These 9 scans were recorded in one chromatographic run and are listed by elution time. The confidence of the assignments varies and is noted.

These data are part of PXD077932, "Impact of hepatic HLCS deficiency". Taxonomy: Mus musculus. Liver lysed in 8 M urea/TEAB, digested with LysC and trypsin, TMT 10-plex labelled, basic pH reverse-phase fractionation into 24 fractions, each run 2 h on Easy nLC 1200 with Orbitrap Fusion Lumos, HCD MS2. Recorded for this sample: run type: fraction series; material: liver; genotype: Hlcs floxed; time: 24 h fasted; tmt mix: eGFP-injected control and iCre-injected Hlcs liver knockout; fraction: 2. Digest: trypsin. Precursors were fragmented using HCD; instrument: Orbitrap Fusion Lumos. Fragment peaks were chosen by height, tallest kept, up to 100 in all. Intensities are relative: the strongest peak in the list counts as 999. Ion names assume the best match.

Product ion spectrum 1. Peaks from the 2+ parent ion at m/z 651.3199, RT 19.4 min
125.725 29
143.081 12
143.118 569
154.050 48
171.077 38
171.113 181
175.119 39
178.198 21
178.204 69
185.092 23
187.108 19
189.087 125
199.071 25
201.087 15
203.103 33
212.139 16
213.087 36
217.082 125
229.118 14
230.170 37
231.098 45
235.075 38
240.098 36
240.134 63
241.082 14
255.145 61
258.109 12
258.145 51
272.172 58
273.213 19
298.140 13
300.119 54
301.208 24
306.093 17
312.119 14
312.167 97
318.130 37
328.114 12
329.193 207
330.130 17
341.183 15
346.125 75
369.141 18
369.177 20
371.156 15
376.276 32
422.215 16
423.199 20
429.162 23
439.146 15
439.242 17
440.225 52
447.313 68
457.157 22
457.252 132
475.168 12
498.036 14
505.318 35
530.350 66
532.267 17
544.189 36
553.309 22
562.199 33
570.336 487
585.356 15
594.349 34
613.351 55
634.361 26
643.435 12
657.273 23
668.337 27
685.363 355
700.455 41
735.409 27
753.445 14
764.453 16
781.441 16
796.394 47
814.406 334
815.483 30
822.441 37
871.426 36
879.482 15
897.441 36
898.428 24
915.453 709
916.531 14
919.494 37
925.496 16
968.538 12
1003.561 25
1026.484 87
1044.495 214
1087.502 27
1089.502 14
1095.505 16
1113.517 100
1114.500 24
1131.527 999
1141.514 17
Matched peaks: nothing assigned
Proposed peptide: unassigned

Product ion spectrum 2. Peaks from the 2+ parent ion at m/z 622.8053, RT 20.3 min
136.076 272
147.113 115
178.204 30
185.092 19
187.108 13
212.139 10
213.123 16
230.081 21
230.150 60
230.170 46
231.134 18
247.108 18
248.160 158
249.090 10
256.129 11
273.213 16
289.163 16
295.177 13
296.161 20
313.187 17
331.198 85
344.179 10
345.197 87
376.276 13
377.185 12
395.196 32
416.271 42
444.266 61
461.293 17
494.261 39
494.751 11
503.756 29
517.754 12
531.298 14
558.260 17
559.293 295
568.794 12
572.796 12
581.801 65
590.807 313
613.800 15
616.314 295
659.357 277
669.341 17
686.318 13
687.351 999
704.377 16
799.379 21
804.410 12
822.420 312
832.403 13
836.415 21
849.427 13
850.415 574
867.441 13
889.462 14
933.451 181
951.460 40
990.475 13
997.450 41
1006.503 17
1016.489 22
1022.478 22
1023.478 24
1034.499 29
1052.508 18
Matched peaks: nothing assigned
Proposed peptide: no peptide assigned

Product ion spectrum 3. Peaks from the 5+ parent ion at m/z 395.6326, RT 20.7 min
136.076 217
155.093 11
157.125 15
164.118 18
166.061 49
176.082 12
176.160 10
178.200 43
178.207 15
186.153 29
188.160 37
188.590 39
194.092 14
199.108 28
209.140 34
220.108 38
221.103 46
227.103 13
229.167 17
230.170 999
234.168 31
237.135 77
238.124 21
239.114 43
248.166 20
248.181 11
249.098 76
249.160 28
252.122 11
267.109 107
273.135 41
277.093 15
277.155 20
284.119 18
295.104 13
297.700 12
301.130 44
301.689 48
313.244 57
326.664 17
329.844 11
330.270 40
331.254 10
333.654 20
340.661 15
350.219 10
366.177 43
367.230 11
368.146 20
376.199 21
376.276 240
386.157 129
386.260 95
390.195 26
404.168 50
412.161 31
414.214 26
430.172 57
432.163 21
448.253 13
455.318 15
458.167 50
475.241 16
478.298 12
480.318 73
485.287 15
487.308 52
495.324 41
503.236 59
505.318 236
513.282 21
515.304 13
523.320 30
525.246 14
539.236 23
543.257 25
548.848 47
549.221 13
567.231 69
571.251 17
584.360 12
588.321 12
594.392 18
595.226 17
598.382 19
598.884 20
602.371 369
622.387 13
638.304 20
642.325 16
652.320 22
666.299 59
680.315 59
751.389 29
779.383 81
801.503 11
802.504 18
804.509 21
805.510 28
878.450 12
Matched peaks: nothing assigned
Proposed peptide: not identified

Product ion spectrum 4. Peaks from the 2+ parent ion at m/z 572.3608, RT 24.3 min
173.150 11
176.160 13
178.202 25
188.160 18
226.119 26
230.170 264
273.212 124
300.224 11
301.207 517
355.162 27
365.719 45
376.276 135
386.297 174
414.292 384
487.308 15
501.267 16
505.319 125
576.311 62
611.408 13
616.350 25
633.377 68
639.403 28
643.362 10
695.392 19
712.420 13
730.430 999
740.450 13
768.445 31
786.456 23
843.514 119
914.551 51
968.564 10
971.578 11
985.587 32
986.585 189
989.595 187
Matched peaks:
226.119  internal-PAG
230.170  intact tag
273.212  a1
301.207  b1
355.162  internal-PAGE
365.719  y5²⁺
376.276  y1
386.297  a2
414.292  b2
487.308  y2-H2O
505.319  y2
611.408  a5
616.350  y4-NH3
633.377  y4
639.403  b5
712.420  y5-H2O
730.430  y5
740.450  a6
768.445  b6
843.514  y6
Proposed peptide: [TMT6plex]-ALPAGEK[TMT6plex]
P(correct): 30%

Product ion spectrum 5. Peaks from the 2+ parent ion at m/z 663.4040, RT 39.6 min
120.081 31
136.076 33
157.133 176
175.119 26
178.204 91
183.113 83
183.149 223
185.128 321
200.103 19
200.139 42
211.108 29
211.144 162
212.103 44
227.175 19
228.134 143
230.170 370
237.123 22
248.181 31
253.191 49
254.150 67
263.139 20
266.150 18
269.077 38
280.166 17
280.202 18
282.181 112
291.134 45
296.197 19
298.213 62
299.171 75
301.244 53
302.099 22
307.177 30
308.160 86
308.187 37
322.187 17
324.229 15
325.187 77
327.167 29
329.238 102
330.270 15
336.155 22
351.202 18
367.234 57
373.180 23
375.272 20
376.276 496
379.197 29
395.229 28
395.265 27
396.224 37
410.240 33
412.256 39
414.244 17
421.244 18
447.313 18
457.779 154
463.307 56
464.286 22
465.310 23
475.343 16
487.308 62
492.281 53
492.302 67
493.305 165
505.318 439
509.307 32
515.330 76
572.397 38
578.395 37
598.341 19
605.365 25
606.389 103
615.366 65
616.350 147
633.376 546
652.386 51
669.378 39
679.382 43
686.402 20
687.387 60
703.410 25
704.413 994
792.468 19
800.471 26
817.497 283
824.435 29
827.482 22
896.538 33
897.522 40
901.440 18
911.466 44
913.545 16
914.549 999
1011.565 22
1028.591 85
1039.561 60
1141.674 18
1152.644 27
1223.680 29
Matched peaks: nothing assigned
Proposed peptide: none found

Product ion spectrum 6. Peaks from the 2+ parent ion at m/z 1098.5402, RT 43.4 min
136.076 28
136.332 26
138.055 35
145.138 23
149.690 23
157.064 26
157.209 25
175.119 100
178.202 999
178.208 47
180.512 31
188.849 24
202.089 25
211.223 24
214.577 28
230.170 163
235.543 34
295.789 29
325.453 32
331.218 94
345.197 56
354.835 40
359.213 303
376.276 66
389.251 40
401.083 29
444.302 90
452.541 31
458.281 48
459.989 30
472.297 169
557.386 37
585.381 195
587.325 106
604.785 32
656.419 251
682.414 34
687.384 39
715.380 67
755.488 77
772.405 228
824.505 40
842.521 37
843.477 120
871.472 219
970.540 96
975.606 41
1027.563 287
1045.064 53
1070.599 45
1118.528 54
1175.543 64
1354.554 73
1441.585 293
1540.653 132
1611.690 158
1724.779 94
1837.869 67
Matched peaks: nothing assigned
Proposed peptide: unassigned

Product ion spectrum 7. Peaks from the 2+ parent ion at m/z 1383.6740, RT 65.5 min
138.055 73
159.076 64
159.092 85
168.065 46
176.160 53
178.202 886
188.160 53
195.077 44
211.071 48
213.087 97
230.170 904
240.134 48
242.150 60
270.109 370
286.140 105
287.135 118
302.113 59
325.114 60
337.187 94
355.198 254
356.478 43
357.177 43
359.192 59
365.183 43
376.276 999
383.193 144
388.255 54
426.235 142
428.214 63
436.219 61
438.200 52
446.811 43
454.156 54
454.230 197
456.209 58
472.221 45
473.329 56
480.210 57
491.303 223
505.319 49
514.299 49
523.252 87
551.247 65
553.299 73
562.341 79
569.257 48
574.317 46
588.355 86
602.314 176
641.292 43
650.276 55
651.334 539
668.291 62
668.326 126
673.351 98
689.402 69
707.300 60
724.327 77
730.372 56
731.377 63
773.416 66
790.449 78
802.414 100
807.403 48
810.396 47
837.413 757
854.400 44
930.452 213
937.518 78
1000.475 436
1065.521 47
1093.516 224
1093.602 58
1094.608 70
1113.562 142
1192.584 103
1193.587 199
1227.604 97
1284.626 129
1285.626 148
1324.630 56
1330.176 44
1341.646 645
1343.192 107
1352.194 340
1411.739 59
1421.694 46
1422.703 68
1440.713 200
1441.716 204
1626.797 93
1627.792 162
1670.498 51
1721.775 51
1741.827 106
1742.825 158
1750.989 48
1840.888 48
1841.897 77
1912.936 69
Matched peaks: nothing assigned
Proposed peptide: no peptide assigned
Some peaks fit a peptide that may have been co-isolated: [TMT6plex]-WGEAGAEYVVESTGVFTTM[Oxidation]EK[TMT6plex] (2+), giving y1 376.276, y2 505.319, b3 602.314, b4 673.351, b5 730.372, b7 930.452, b8 1093.516, b9 1192.584

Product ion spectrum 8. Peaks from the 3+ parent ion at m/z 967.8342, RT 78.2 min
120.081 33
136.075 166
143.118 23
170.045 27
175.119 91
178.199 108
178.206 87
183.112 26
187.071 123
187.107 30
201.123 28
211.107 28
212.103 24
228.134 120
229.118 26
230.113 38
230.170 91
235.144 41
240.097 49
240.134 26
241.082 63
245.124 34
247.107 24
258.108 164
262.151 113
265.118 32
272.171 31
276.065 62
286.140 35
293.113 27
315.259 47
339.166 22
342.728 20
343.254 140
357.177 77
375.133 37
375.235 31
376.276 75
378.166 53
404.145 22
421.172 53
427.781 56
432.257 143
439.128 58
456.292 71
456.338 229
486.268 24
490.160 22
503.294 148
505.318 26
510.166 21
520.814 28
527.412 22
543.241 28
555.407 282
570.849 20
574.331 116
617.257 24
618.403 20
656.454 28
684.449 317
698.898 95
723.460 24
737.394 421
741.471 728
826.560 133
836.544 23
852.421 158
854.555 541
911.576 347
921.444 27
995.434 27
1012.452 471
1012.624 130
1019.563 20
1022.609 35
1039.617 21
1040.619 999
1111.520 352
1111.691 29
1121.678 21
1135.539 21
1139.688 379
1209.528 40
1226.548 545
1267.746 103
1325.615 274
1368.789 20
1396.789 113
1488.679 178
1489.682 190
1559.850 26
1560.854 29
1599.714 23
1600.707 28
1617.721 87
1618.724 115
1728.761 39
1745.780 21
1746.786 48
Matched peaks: nothing assigned
Proposed peptide: no reliable match

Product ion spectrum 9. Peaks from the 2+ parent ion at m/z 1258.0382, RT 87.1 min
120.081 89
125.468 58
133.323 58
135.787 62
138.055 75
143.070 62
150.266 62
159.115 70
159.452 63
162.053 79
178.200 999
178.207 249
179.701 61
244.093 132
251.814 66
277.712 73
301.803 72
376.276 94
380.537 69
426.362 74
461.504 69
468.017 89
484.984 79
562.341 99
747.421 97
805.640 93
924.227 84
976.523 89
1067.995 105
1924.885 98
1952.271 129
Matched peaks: nothing assigned
Proposed peptide: no peptide assigned